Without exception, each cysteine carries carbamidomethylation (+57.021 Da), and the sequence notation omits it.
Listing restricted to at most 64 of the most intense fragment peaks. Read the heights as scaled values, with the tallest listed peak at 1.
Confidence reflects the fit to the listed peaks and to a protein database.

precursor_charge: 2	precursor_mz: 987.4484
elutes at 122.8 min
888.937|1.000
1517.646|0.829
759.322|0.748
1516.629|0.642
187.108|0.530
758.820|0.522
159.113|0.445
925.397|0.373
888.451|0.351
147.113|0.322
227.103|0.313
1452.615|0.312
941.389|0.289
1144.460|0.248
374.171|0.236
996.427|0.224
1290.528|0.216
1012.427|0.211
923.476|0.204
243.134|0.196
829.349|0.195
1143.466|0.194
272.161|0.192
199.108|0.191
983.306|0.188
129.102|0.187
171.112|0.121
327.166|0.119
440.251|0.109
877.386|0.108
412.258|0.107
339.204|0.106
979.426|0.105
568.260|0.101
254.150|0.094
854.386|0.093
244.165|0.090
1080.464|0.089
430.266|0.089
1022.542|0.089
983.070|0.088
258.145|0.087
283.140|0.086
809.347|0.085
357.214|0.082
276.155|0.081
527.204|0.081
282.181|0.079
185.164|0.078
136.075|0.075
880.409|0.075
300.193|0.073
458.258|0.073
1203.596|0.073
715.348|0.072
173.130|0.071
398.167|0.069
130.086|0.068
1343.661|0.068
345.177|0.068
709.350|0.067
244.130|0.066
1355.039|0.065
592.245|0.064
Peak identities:
mz,ion
147.113,y(1) +K
276.155,y(2) +E
568.260,y(4) +YE
925.397,y(7) +PEM
996.427,y(8) +A
1143.466,y(9) +M[Oxidation]
1290.528,y(10) +F
1516.629,y(12) +PE
758.820,y(12)²⁺
809.347,y(13)²⁺ +T
187.108,b(2) +SV
300.193,b(3) +I
357.214,b(4) +G
458.258,b(5) +T
129.102,y(1)-H2O
130.086,y(1)-NH3
258.145,y(2)-H2O
829.349,y(14)-NH3²⁺
282.181,b(3)-H2O
339.204,b(4)-H2O
440.251,b(5)-H2O
159.113,a(2)
430.266,a(5)
254.150,int IGT-H2O
272.161,int IGT
374.171,int PEF
592.245,int PEFM[Oxidation]A
136.075,imm Y
759.322,y(12)²⁺ 13C
Leading candidate: SVIGTPEFM[Oxidation]APEMYEEK - medium; or SVIGTPEFMAPEM[Oxidation]YEEK - very low
The peaks do not settle the modification site.
Neutral mass: 1972.882 Da

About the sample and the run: The material is from Homo sapiens. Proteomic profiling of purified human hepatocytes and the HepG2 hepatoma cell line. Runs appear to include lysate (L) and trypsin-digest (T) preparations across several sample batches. The sample: method: Q Exactive, LC-MS/MS. Proteolysis was carried out with trypsin. The technique used to fragment the peptides was HCD.